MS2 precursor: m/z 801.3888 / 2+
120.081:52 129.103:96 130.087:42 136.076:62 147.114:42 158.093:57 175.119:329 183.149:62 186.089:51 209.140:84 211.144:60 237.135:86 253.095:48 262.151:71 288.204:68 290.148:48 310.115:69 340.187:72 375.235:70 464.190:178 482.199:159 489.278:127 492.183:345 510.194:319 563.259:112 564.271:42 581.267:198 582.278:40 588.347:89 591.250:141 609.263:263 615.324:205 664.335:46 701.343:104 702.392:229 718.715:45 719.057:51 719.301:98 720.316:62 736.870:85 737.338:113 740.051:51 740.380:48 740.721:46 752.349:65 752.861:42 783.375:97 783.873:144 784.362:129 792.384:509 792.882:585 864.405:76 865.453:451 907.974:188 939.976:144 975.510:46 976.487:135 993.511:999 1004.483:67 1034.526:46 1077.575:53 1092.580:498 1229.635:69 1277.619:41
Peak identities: none
Proposed peptide: unknown

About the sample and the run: Protein digestion was performed with trypsin. Run on Q Exactive HF, fragmented with HCD.